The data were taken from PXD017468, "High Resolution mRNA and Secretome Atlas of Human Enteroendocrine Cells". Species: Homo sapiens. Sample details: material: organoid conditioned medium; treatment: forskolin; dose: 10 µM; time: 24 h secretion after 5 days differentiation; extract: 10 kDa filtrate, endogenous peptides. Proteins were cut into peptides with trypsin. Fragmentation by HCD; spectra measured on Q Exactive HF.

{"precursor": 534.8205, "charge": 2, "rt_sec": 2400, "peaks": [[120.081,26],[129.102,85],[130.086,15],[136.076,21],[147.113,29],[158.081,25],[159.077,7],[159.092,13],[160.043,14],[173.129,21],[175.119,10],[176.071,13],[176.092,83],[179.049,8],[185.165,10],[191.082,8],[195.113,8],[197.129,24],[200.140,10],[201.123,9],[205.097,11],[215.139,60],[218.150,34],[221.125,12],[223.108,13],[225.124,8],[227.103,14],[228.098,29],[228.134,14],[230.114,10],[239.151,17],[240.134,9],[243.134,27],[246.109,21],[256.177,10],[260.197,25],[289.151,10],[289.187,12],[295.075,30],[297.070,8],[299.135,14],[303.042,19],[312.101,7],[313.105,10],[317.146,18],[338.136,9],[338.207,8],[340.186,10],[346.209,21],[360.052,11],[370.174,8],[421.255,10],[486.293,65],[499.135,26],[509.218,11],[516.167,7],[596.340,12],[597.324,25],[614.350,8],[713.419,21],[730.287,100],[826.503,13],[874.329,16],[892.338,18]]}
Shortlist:
- ELIVQPELK (confidence 99%)
Chemical formula: C49H85N11O15 | Calculated mass: 1067.6227 Da | Error: +3.5 ppm | Bond coverage: 6 of 8 | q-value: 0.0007 | Protein's organism: Homo sapiens | Cleavage: one end was not made by the enzyme
Marked peaks: {"129.102": "y1-H2O", "130.086": "y1-NH3", "147.113": "y1", "215.139": "a2", "225.124": "b2-H2O", "243.134": "b2", "260.197": "y2", "338.207": "b3-H2O", "340.186": "PEL internal", "486.293": "y4", "596.340": "y5-H2O", "597.324": "y5-NH3", "614.350": "y5", "713.419": "y6", "826.503": "y7"}